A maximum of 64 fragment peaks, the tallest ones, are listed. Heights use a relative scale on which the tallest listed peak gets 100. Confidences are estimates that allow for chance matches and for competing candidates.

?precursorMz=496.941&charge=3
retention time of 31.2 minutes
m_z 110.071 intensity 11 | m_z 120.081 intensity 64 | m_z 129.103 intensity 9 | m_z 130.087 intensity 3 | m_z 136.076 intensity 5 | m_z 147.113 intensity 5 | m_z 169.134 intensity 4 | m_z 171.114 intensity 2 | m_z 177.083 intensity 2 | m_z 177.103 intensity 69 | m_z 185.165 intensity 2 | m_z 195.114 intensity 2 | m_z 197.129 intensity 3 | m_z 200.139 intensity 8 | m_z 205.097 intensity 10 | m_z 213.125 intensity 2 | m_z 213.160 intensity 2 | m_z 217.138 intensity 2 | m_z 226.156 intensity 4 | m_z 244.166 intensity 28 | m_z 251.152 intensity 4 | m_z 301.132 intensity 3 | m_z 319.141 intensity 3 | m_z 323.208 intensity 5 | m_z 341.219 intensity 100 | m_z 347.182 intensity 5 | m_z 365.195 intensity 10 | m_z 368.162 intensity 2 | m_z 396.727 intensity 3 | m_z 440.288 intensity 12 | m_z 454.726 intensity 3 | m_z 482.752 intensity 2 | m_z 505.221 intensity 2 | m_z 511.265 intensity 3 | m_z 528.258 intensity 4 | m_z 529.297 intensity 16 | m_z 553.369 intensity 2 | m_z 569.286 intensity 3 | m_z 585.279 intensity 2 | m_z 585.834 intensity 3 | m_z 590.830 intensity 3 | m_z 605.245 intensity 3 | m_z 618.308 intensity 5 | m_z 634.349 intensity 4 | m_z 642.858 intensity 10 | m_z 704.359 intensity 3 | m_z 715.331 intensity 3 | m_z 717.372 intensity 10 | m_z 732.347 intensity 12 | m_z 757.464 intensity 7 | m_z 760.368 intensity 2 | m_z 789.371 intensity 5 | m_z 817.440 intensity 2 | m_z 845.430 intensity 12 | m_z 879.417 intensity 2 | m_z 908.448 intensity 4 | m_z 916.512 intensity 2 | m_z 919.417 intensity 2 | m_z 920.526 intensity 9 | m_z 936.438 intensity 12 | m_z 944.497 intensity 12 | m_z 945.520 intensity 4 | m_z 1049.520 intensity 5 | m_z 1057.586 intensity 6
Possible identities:
1. GFNIHYGFIVPPK, 0.99
Elemental formula: C74H105N17O16; Matched intensity: 83%; Organism: Methanococcus maripaludis
Ion assignments:
m_z 110.071 intensity 11 annotation imm(H) | m_z 120.081 intensity 64 annotation imm(F) | m_z 129.103 intensity 9 annotation y1-H2O | m_z 130.087 intensity 3 annotation y1-NH3 | m_z 136.076 intensity 5 annotation imm(Y) | m_z 147.113 intensity 5 annotation y1 | m_z 169.134 intensity 4 annotation internal-VP-CO | m_z 171.114 intensity 2 annotation y3 2+ | m_z 177.083 intensity 2 annotation unknown | m_z 177.103 intensity 69 annotation a2 | m_z 185.165 intensity 2 annotation internal-IV-CO | m_z 195.114 intensity 2 annotation internal-PP | m_z 197.129 intensity 3 annotation internal-VP | m_z 200.139 intensity 8 annotation unknown | m_z 205.097 intensity 10 annotation b2 | m_z 213.125 intensity 2 annotation unknown | m_z 213.160 intensity 2 annotation internal-IV | m_z 217.138 intensity 2 annotation unknown | m_z 226.156 intensity 4 annotation y2-H2O | m_z 244.166 intensity 28 annotation y2 | m_z 251.152 intensity 4 annotation internal-IH | m_z 301.132 intensity 3 annotation b3-H2O | m_z 319.141 intensity 3 annotation b3 | m_z 323.208 intensity 5 annotation y3-H2O | m_z 341.219 intensity 100 annotation y3 | m_z 347.182 intensity 5 annotation unknown | m_z 365.195 intensity 10 annotation internal-NIH | m_z 368.162 intensity 2 annotation internal-YGF | m_z 396.727 intensity 3 annotation unknown | m_z 440.288 intensity 12 annotation y4 | m_z 454.726 intensity 3 annotation unknown | m_z 482.752 intensity 2 annotation unknown | m_z 505.221 intensity 2 annotation internal-HYGF | m_z 511.265 intensity 3 annotation unknown | m_z 528.258 intensity 4 annotation internal-NIHY | m_z 529.297 intensity 16 annotation y9 2+ | m_z 553.369 intensity 2 annotation y5 | m_z 569.286 intensity 3 annotation b5 | m_z 585.279 intensity 2 annotation unknown | m_z 585.834 intensity 3 annotation y10 2+ | m_z 590.830 intensity 3 annotation unknown | m_z 605.245 intensity 3 annotation unknown | m_z 618.308 intensity 5 annotation unknown | m_z 634.349 intensity 4 annotation y11-NH3 2+ | m_z 642.858 intensity 10 annotation y11 2+ | m_z 704.359 intensity 3 annotation unknown | m_z 715.331 intensity 3 annotation unknown | m_z 717.372 intensity 10 annotation unknown | m_z 732.347 intensity 12 annotation b6 | m_z 757.464 intensity 7 annotation y7 | m_z 760.368 intensity 2 annotation unknown | m_z 789.371 intensity 5 annotation b7 | m_z 817.440 intensity 2 annotation unknown | m_z 845.430 intensity 12 annotation unknown | m_z 879.417 intensity 2 annotation unknown | m_z 908.448 intensity 4 annotation a8 | m_z 916.512 intensity 2 annotation unknown | m_z 919.417 intensity 2 annotation b8-NH3 | m_z 920.526 intensity 9 annotation y8 | m_z 936.438 intensity 12 annotation b8 | m_z 944.497 intensity 12 annotation unknown | m_z 945.520 intensity 4 annotation unknown | m_z 1049.520 intensity 5 annotation b9 | m_z 1057.586 intensity 6 annotation y9

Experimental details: Species listed for the study: Nitratidesulfovibrio vulgaris str. Hildenborough and Methanococcus maripaludis S2. Sample conditions: treatment: monoculture; material: whole cells; medium: CCMA medium, anaerobic, 37 °C; time: stationary phase. The protease here was trypsin. Instrument used: Orbitrap Exploris 480. Fragmentation used: HCD.